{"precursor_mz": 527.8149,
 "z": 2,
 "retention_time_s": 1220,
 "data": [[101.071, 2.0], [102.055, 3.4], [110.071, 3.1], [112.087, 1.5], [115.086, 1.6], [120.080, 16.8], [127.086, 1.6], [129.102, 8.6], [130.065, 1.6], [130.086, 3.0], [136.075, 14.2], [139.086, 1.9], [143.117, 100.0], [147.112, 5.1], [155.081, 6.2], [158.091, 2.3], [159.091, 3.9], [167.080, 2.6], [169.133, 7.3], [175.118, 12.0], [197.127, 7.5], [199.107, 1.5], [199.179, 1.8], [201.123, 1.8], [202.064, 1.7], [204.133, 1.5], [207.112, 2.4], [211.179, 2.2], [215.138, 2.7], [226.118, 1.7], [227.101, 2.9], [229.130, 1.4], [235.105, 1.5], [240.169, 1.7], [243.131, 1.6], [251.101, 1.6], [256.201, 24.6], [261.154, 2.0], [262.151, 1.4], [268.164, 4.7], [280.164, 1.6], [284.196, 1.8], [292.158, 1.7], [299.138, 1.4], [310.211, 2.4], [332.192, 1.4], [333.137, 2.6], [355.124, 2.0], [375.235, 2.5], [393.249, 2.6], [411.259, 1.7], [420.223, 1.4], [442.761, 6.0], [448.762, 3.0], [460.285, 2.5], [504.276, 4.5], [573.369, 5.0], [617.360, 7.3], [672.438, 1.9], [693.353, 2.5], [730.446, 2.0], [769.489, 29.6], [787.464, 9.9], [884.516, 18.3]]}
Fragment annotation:
- y1, 175.118
- y2, 262.151
- y3, 375.235
- y4, 504.276
- y5, 617.360
- y6, 730.446
- y7, 787.464
- y8, 884.516
- y8(2+), 442.761
- b2, 268.164
- y1-NH3, 158.091
- a1, 143.117
- a2, 240.169
- int PG-CO, 127.086
- int PG, 155.081
- int LS, 201.123
- int LE-CO, 215.138
- int LE, 243.131
- int GIL, 284.196
- Imm-E, 102.055
- Imm-R-NH3, 112.087
What it could be: {"[Carbamidomethyl]-LPGILELSR": "85%"}
Modifications: carbamidomethylation on the N-terminus; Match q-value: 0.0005

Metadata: Enzyme: trypsin. The mass spectrometer used was Q Exactive HF, with HCD as the fragmentation method.